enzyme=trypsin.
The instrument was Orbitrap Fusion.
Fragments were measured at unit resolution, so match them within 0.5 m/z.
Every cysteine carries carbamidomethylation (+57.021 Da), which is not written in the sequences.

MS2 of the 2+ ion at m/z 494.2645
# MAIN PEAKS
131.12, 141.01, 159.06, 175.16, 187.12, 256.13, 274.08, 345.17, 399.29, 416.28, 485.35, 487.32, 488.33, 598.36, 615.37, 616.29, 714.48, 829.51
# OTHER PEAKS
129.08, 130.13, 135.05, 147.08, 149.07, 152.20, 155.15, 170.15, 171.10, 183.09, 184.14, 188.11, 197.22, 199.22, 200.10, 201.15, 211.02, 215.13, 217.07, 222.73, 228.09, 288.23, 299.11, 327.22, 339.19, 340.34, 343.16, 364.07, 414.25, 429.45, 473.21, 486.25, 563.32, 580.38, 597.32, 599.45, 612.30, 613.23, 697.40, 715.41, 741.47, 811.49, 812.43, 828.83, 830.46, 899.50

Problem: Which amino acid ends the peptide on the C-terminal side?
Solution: Arginine, i.e. R.

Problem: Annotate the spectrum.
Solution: y1 (175.16); y2 (274.08); y4 (416.28); y5 (487.32); y6 (615.37); b8 (714.48); y2-H2O (256.13); y3-H2O (327.22); y6-H2O (597.32); y6-NH3 (598.36); b2-H2O (155.15); b8-NH3 (697.40); a5 (473.21); y3 or a4 (345.17); y4-NH3 or y8-H2O^2 (399.29); precursor-H2O^2 (485.35); y5+i (488.33); y6-NH3+i (599.45); y6+i (616.29); b8+i (715.41)

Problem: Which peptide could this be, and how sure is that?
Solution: TAAEQAAAVR, confident

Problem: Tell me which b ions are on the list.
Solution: b8.

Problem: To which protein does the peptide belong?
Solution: NLP/P60 (MSMEI_4156, I7FPG6), residues 175 to 184.

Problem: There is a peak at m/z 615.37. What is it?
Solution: The ion observed at m/z 615.37 is y6. It represents the last 6 residues (QAAAVR), charge 1+.

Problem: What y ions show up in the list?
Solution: y1, y2, y4, y5 and y6.